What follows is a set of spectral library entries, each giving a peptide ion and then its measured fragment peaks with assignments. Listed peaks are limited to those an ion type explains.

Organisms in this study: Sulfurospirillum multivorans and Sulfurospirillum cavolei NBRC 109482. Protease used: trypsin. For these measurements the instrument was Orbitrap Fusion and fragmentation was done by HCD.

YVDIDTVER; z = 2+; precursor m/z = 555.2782
136.076	61	Imm-Y
175.119	7	y1
201.123	4	int TV
229.118	2	int DI
235.144	73	a2
263.139	13	b2
287.135	1	y2-NH3
304.162	1	y2
378.166	13	b3
403.230	1	y3
445.193	2	int DIDT
504.278	19	y4
619.305	23	y5
732.389	20	y6
829.406	3	y7-H2O
830.386	2	y7-NH3
847.416	100	y7
946.485	12	y8
Estimated confidence: 0.99

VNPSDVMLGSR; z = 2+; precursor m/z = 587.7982
157.097	7	int PS-CO
175.119	6	y1
185.092	10	int PS
186.124	7	a2
197.092	16	b2-NH3
214.119	28	b2
282.109	3	int PSD-H2O
300.119	14	int PSD
319.173	14	y3
399.188	8	int PSDV
432.257	14	y4
472.238	3	y9-H2O(2+)
481.243	77	y9(2+)
496.205	3	b5-NH3
530.229	3	int PSDVM
563.298	29	y5
662.367	23	y6
777.394	32	y7
846.416	3	y8-H2O
864.426	38	y8
943.465	3	y9-H2O
961.478	100	y9
Estimated confidence: 0.99

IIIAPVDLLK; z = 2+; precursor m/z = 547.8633
129.102	21	y1-H2O
130.086	11	y1-NH3
147.113	21	y1
157.134	8	int IA-CO
185.128	7	int IA
199.180	100	a2
227.175	52	b2
312.155	13	int PVD
340.259	8	b3
342.718	15	y6(2+)
373.281	7	y3
425.239	13	int PVDL
538.324	9	int PVDLL
684.430	58	y6
755.467	40	y7
868.551	85	y8
981.635	7	y9
Estimated confidence: 0.99

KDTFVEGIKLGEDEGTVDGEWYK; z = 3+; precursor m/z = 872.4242
129.102	100	y1-H2O
130.086	10	y1-NH3
136.076	19	Imm-Y
147.113	22	y1
159.092	27	Imm-W
226.119	16	b2-H2O
244.129	26	b2
310.176	35	y2
345.177	10	b3
492.246	9	b4
496.256	27	y3
563.320	10	a5
566.325	12	b10(2+)
591.315	19	b5
682.321	44	y5
716.871	13	b13(2+)
720.358	16	b6
777.379	10	b7
797.348	29	y6
863.404	21	y15(2+)
866.420	21	precursor-H2O(3+)
890.463	42	b8
896.417	17	y7
948.456	20	y17(2+)
967.474	12	b18(2+)
997.464	12	y8
1003.972	10	y18-H2O(2+)
1012.977	23	y18(2+)
1018.559	9	b9
1054.485	33	y9
1060.507	17	b20(2+)
1062.512	23	y19(2+)
1136.046	13	y20(2+)
1183.528	18	y10
1186.570	20	y21(2+)
1244.083	22	y22(2+)
1298.555	17	y11
1484.620	28	y13
1597.704	12	y14
Estimated confidence: 0.99